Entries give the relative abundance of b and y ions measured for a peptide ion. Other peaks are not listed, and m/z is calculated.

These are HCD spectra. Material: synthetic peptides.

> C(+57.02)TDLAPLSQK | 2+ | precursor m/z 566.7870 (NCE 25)
147.113	45	y1
262.086	354	b2
275.171	47	y2
362.203	146	y3
377.113	393	b3
475.287	22	y4
490.197	214	b4
561.234	244	b5
572.340	999	y5
643.377	684	y6
756.461	293	y7
771.371	22	b7
858.403	21	b8
871.488	822	y8
972.536	124	y9

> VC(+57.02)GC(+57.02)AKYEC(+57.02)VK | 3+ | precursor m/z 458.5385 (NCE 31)
136.075	422	immonium Y
147.113	223	y1
260.106	70	b2
406.212	60	y3
449.229	45	y7 2+
529.244	76	y8 2+
535.254	98	y4
557.755	471	y9 2+
637.770	999	y10 2+
698.318	178	y5
826.413	53	y6
897.450	99	y7

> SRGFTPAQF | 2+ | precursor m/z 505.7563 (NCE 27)
166.086	361	y1
244.140	12	b2
275.143	14	b5 2+
294.145	156	y2
301.162	5	b3
323.669	429	b6 2+
359.188	343	b7 2+
365.182	11	y3
423.217	185	b8 2+
448.230	68	b4
462.235	145	y4
462.240	145	y8 2+
549.278	851	b5
563.282	17	y5
646.331	10	b6
717.368	999	b7
845.426	524	b8

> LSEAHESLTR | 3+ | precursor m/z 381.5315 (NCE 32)
175.119	228	y1
201.123	60	b2
269.635	2	b5 2+
276.167	89	y2
330.166	8	b3
371.696	999	y6 2+
389.251	86	y3
401.203	2	b4
407.214	363	y7 2+
471.736	62	y8 2+
476.283	657	y4
515.252	334	y9 2+
538.262	11	b5
605.325	916	y5
667.305	2	b6
742.384	269	y6
754.337	8	b7
813.421	205	y7
942.464	6	y8

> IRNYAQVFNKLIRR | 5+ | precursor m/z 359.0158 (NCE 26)
135.600	4	b2 2+
175.119	145	y1
192.621	12	b3 2+
222.656	11	y3 2+
267.180	14	y6 3+
270.192	104	b2
274.153	34	b4 2+
279.198	52	y4 2+
309.672	15	b5 2+
316.203	135	y7 3+
331.220	13	y2
343.245	123	y5 2+
349.226	85	y8 3+
373.701	17	b6 2+
384.235	363	b3
391.912	35	y9 3+
400.267	442	y6 2+
415.591	73	y10 3+
423.235	36	b7 2+
444.304	28	y3
473.801	999	y7 2+
523.335	661	y8 2+
547.299	211	b4
557.388	19	y4
587.364	178	y9 2+
618.336	49	b5
622.883	49	y10 2+
685.483	6	y5
704.415	6	y11 2+
746.394	24	b6

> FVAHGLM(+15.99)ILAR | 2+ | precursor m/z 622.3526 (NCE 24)
175.119	77	y1
246.156	65	y2
247.144	147	b2
318.181	63	b3
359.240	31	y3
455.240	283	b4
463.766	698	y8 2+
472.324	27	y4
499.284	999	y9 2+
499.778	460	b9 2+
512.262	68	b5
548.818	136	y10 2+
619.360	64	y5
625.346	78	b6
732.444	69	y6
772.381	26	b7
789.465	460	y7
885.465	29	b8
926.524	143	y8
997.561	168	y9
998.549	127	b9
1069.586	41	b10

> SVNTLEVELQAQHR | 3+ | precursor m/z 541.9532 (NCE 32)
175.119	283	y1
187.108	999	b2
256.140	20	y4 2+
301.151	145	b3
312.178	331	y2
320.170	38	y5 2+
376.712	112	y6 2+
402.198	92	b4
440.236	336	y3
441.233	138	y7 2+
490.767	359	y8 2+
511.274	803	y4
515.282	10	b5
555.289	451	y9 2+
611.831	580	y10 2+
639.332	802	y5
644.325	22	b6
662.354	332	y11 2+
719.376	834	y12 2+
725.370	28	b13 2+
752.416	718	y6
768.910	11	y13 2+
881.459	913	y7
980.527	711	y8
985.520	14	b9
1109.570	582	y9
1222.654	167	y10

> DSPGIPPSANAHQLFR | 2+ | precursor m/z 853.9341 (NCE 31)
175.119	32	y1
203.066	21	b2
357.140	245	b4
470.225	58	b5
478.757	12	y8 2+
522.273	41	y9 2+
563.330	28	y4
570.799	238	y10 2+
619.325	994	y11 2+
700.389	27	y5
752.905	20	y14 2+
771.426	21	y6
885.469	32	y7
956.506	20	y8
1043.538	55	y9
1140.591	145	y10
1237.644	999	y11
1407.749	15	y13

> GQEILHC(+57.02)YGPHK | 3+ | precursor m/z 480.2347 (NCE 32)
147.113	477	y1
186.087	682	b2
191.116	12	y3 2+
219.627	20	y4 2+
284.172	127	y2
315.130	127	b3
381.174	68	y6 2+
381.224	180	y3
428.214	34	b4
438.246	360	y4
449.703	999	y7 2+
506.245	689	y8 2+
541.298	31	b5
562.787	415	y9 2+
601.309	437	y5
627.308	860	y10 2+
761.340	781	y6
898.399	473	y7
1011.483	228	y8

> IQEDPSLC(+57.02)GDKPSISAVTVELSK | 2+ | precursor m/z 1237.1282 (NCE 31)
147.113	42	y1
234.145	257	y2
242.150	300	b2
347.229	245	y3
371.193	75	b3
476.271	278	y4
486.219	179	b4
575.340	122	y5
583.272	28	b5
670.304	44	b6
676.388	281	y6
737.412	34	y14 2+
775.456	51	y7
783.388	104	b7
845.938	41	y16 2+
899.438	34	b17 2+
933.525	152	y9
943.419	112	b8
949.962	42	b18 2+
994.522	999	y19 2+
1046.609	36	y10
1052.036	55	y20 2+
1115.467	66	b10
1116.557	92	y21 2+
1230.694	422	y12
1243.562	47	b11
1358.789	128	y13
1530.837	120	y15
1540.731	42	b14
1690.868	101	y16
1997.985	39	b19